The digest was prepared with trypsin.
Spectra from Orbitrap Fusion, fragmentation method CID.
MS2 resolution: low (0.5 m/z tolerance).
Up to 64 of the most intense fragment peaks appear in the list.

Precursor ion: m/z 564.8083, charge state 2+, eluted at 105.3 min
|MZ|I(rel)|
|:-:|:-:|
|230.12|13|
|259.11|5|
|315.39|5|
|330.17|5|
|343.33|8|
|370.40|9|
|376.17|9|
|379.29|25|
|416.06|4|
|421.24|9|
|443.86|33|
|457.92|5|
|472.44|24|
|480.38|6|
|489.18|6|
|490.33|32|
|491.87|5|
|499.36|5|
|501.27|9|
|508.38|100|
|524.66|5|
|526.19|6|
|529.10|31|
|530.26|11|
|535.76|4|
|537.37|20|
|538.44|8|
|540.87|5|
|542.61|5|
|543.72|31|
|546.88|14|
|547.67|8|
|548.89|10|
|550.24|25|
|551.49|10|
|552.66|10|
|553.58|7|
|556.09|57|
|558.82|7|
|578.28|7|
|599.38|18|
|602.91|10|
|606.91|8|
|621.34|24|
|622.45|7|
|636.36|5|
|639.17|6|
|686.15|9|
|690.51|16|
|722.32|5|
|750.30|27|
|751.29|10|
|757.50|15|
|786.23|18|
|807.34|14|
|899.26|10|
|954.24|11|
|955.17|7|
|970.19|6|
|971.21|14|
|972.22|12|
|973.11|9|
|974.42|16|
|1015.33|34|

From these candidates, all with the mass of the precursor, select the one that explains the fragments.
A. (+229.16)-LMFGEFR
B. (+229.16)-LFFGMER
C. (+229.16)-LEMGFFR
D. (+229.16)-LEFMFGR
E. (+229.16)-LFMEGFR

(+229.16)-LFMEGFR, labeled E. Count the b and y ions that match: 6 for A, 6 for B, 7 for C, 6 for D and 10 for E.

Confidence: 0.99
Labelled peaks: 315.39 = a1, 343.33 = b1, 379.29 = y3, 472.44 = b2-H2O, 490.33 = b2, 508.38 = y4, 556.09 = prec-H2O++, 621.34 = b3, 622.45 = b3 isotope, 639.17 = y5, 722.32 = a4, 750.30 = b4, 751.29 = b4 isotope, 786.23 = y6, 807.34 = b5